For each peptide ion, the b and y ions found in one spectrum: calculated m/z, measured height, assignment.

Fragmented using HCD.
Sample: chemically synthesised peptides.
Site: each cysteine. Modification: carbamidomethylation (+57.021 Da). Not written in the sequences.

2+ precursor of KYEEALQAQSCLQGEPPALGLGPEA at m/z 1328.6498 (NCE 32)
peak 219.0975 / 32 y2
peak 316.1503 / 535 y3
peak 373.1718 / 406 y4
peak 421.2082 / 16 b3
peak 486.2558 / 83 y5
peak 543.2773 / 195 y6
peak 550.2507 / 21 b4
peak 621.2878 / 35 b5
peak 656.3614 / 108 y7
peak 734.3719 / 92 b6
peak 824.4512 / 58 y9
peak 862.4305 / 98 b7
peak 921.5040 / 999 y10
peak 933.4677 / 68 b8
peak 1057.5148 / 15 b19^2+
peak 1061.5262 / 63 b9
peak 1107.5681 / 15 y12
peak 1148.5582 / 18 b10
peak 1308.5889 / 12 b11
peak 1421.6730 / 19 b12
peak 1549.7316 / 12 b13

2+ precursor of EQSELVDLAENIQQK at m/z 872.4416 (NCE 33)
peak 147.1128 / 81 y1
peak 258.1085 / 333 b2
peak 275.1714 / 149 y2
peak 345.1405 / 117 b3
peak 403.2299 / 279 y3
peak 474.1831 / 154 b4
peak 516.3140 / 170 y4
peak 587.2672 / 109 b5
peak 630.3569 / 338 y5
peak 686.3356 / 36 b6
peak 759.3995 / 356 y6
peak 801.3625 / 31 b7
peak 830.4366 / 610 y7
peak 914.4465 / 17 b8
peak 943.5208 / 357 y8
peak 985.4836 / 18 b9
peak 1058.5476 / 999 y9
peak 1157.6161 / 576 y10
peak 1270.7002 / 254 y11
peak 1399.7427 / 73 y12
peak 1486.7748 / 224 y13

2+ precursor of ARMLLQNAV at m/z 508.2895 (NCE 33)
peak 118.0863 / 516 y1
peak 189.1234 / 203 y2
peak 357.2100 / 127 b6^2+
peak 472.2701 / 605 b4
peak 585.3541 / 958 b5
peak 713.4127 / 999 b6
peak 827.4556 / 653 b7
peak 898.4927 / 142 b8

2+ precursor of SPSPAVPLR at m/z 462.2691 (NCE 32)
peak 175.1190 / 86 y1
peak 185.0921 / 551 b2
peak 242.6657 / 4 y4^2+
peak 272.1241 / 170 b3
peak 288.2030 / 7 y2
peak 326.7107 / 647 y6^2+
peak 369.1768 / 6 b4
peak 370.2267 / 50 y7^2+
peak 385.2558 / 434 y3
peak 418.7531 / 44 y8^2+
peak 440.2140 / 14 b5
peak 484.3242 / 255 y4
peak 539.2824 / 7 b6
peak 555.3613 / 319 y5
peak 652.4141 / 999 y6
peak 739.4461 / 530 y7
peak 749.4192 / 15 b8
peak 836.4988 / 13 y8

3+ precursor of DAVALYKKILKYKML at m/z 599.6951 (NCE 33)
peak 132.1019 / 239 y1
peak 187.0713 / 999 b2
peak 263.1424 / 164 y2
peak 286.1397 / 521 b3
peak 341.7014 / 14 y5^2+
peak 357.1768 / 229 b4
peak 391.2374 / 192 y3
peak 398.2435 / 25 y6^2+
peak 454.7855 / 14 y7^2+
peak 470.2609 / 49 b5
peak 501.8028 / 11 b9^2+
peak 518.8330 / 44 y8^2+
peak 554.3007 / 138 y4
peak 582.8805 / 119 y9^2+
peak 622.3923 / 18 b11^2+
peak 664.4122 / 270 y10^2+
peak 682.3956 / 204 y5
peak 703.9240 / 20 b12^2+
peak 720.9542 / 225 y11^2+
peak 756.4727 / 613 y12^2+
peak 767.9714 / 35 b13^2+
peak 795.4797 / 118 y6
peak 806.0070 / 213 y13^2+
peak 833.4916 / 28 b14^2+
peak 841.5255 / 11 y14^2+
peak 889.5142 / 21 b8
peak 908.5638 / 74 y7
peak 1002.5983 / 19 b9
peak 1036.6587 / 87 y8
peak 1164.7537 / 31 y9

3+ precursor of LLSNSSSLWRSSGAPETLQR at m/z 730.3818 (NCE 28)
peak 175.1190 / 20 y1
peak 227.1754 / 144 b2
peak 314.2074 / 25 b3
peak 372.2060 / 82 y6^2+
peak 515.2824 / 4 b5
peak 517.3093 / 23 y4
peak 601.3178 / 29 y11^2+
peak 602.3144 / 6 b6
peak 694.3575 / 59 y12^2+
peak 743.4046 / 76 y6
peak 750.8995 / 36 y13^2+
peak 794.4155 / 81 y14^2+
peak 837.9315 / 153 y15^2+
peak 871.4632 / 32 y8
peak 881.4476 / 184 y16^2+
peak 938.4690 / 178 y17^2+
peak 958.4952 / 13 y9
peak 981.9850 / 999 y18^2+
peak 988.5098 / 8 b9
peak 1038.5271 / 104 y19^2+
peak 1045.5272 / 19 y10
peak 1446.7335 / 5 b14

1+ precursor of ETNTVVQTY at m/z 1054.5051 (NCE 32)
peak 182.0812 / 389 y1
peak 231.0975 / 189 b2
peak 283.1288 / 238 y2
peak 345.1405 / 222 b3
peak 446.1881 / 999 b4
peak 545.2566 / 518 b5
peak 644.3250 / 133 b6
peak 772.3835 / 43 b7
peak 873.4312 / 57 b8

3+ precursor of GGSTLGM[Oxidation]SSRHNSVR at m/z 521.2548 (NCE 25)
peak 115.0502 / 25 b2
peak 202.0822 / 57 b3
peak 303.1299 / 26 b4
peak 416.2140 / 42 b5
peak 428.2308 / 24 y7^2+
peak 471.7468 / 47 y8^2+
peak 544.2511 / 16 b11^2+
peak 545.2645 / 70 y9^2+
peak 573.7753 / 999 y10^2+
peak 630.3173 / 467 y11^2+
peak 680.8411 / 210 y12^2+
peak 724.3572 / 88 y13^2+

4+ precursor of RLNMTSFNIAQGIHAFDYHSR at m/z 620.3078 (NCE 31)
peak 175.1190 / 52 y1
peak 258.1416 / 14 b4^2+
peak 262.1510 / 48 y2
peak 270.1924 / 13 b2
peak 281.6403 / 47 y4^2+
peak 308.6654 / 15 b5^2+
peak 384.2354 / 191 b3
peak 399.2099 / 38 y3
peak 444.2144 / 10 y11^3+
peak 467.8935 / 28 y12^3+
peak 482.7371 / 43 b8^2+
peak 515.2759 / 220 b4
peak 516.7360 / 216 y8^2+
peak 539.2791 / 67 b9^2+
peak 562.2732 / 188 y4
peak 573.2780 / 41 y9^2+
peak 601.7887 / 209 y10^2+
peak 616.3235 / 172 b5
peak 665.8180 / 172 y11^2+
peak 667.3377 / 36 b12^2+
peak 677.3002 / 69 y5
peak 701.3365 / 999 y12^2+
peak 703.3556 / 466 b6
peak 757.8786 / 296 y13^2+
peak 814.9000 / 291 y14^2+
peak 824.3686 / 134 y6
peak 850.4240 / 185 b7
peak 888.4343 / 50 y15^2+
peak 895.4057 / 156 y7
peak 931.9503 / 54 y16^2+
peak 964.4669 / 360 b8
peak 1032.4646 / 150 y8
peak 1077.5510 / 25 b9
peak 1202.5702 / 52 y10
peak 1330.6287 / 15 y11

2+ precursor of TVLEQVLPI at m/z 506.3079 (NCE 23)
peak 201.1234 / 50 b2
peak 229.1547 / 999 y2
peak 342.2387 / 46 y3
peak 571.3086 / 38 b5
peak 670.3770 / 169 b6
peak 783.4611 / 134 b7

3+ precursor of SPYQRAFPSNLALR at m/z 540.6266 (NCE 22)
peak 175.1190 / 25 y1
peak 185.0921 / 184 b2
peak 236.6657 / 13 y4^2+
peak 288.2030 / 19 y2
peak 293.6872 / 9 y5^2+
peak 316.6612 / 21 b5^2+
peak 348.1554 / 47 b3
peak 352.1797 / 141 b6^2+
peak 359.2401 / 160 y3
peak 385.7296 / 765 y7^2+
peak 425.7140 / 711 b7^2+
peak 459.2638 / 57 y8^2+
peak 472.3242 / 82 y4
peak 474.2403 / 127 b8^2+
peak 476.2140 / 25 b4
peak 517.7563 / 107 b9^2+
peak 572.8329 / 85 y10^2+
peak 574.7778 / 82 b10^2+
peak 586.3671 / 137 y5
peak 631.3198 / 68 b11^2+
peak 632.3151 / 25 b5
peak 636.8622 / 257 y11^2+
peak 666.8384 / 23 b12^2+
peak 673.3992 / 160 y6
peak 703.3522 / 100 b6
peak 718.3939 / 999 y12^2+
peak 766.9202 / 72 y13^2+
peak 770.4519 / 618 y7
peak 850.4206 / 286 b7
peak 917.5203 / 24 y8
peak 1034.5054 / 8 b9

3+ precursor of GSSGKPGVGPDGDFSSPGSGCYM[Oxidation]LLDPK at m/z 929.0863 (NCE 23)
peak 147.1128 / 22 y1
peak 244.1656 / 679 y2
peak 359.1925 / 175 y3
peak 417.2092 / 26 b5
peak 472.2766 / 39 y4
peak 514.2620 / 10 b6
peak 528.2487 / 10 y8^2+
peak 556.2543 / 88 b13^2+
peak 556.7594 / 48 y9^2+
peak 571.2834 / 22 b7
peak 585.3607 / 38 y5
peak 600.2754 / 11 y10^2+
peak 629.7886 / 109 b14^2+
peak 670.3519 / 332 b8
peak 673.3046 / 67 b15^2+
peak 677.3125 / 999 y12^2+
peak 716.8206 / 59 b16^2+
peak 720.8285 / 187 y13^2+
peak 727.3734 / 65 b9
peak 732.3961 / 26 y6
peak 764.3445 / 28 y14^2+
peak 793.8577 / 21 b18^2+
peak 837.3737 / 30 b19^2+
peak 837.8787 / 52 y15^2+
peak 865.8845 / 15 b20^2+
peak 895.4594 / 38 y7
peak 939.4531 / 50 b11
peak 945.8998 / 13 b21^2+
peak 996.4745 / 28 b12
peak 1029.9427 / 17 y19^2+
peak 1055.4900 / 31 y8
peak 1058.4535 / 68 y20^2+
peak 1100.9491 / 12 b23^2+
peak 1111.5015 / 208 b13
peak 1112.5115 / 169 y9
peak 1157.4912 / 26 b24^2+
peak 1185.0249 / 15 y23^2+
peak 1199.5435 / 42 y10
peak 1214.0332 / 29 b25^2+
peak 1256.5649 / 55 y11
peak 1258.5698 / 93 b14
peak 1271.5466 / 40 b26^2+
peak 1345.6019 / 104 b15
peak 1353.6177 / 327 y12
peak 1432.6339 / 302 b16
peak 1440.6498 / 41 y13
peak 1527.6818 / 28 y14